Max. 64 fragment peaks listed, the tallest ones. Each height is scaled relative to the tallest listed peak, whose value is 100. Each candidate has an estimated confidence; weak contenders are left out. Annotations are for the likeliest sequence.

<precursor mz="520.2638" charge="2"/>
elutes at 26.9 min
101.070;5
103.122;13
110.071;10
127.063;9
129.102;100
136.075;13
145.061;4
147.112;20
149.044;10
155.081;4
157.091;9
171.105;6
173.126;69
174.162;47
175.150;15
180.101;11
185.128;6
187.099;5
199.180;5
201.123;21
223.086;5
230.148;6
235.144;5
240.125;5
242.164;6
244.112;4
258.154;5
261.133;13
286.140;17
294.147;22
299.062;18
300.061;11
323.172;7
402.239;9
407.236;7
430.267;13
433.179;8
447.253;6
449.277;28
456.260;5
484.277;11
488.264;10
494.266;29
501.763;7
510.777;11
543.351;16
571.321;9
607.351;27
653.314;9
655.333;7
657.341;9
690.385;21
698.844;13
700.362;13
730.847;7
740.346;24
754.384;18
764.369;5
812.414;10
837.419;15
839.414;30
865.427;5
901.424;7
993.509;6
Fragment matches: {"147.11": "y1 +K", "294.15": "y2 +M[Oxidation]", "407.24": "y3 +I", "494.27": "y4 +S", "607.35": "y5 +I", "754.38": "y6 +M[Oxidation]", "286.14": "b3 +GDL", "433.18": "b4 +M[Oxidation]", "129.10": "y1-H2O", "430.27": "y4-CH4SO", "543.35": "y5-CH4SO", "690.39": "y6-CH4SO", "145.06": "a2", "488.26": "precursor-CH4SO^2+"}
Candidates:
1. GDLM[Oxidation]ISIM[Oxidation]K (confidence 99%)
PTMs: oxidation on M4 and oxidation on M8
Molecular formula: C43H78N10O15S2
Theoretical neutral mass: 1038.5090 Da
Mass error: +3.9 ppm
Share of listed intensity explained: 35%
Bond coverage: 6 of 8
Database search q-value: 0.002
Protein match: Glucan endo-1,3-beta-D-glucosidase 1 (DSE4, P53753)
Residues: 970-978
Taxon: Saccharomyces cerevisiae
Measured neutral mass: 1038.513 Da
Residues whose order the peaks leave open: G1-L3

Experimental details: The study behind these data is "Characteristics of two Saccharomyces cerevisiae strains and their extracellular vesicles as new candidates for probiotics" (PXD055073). Sampled organism(s): Saccharomyces cerevisiae. Proteins were proteolysed with trypsin. The instrument in this experiment was Q Exactive.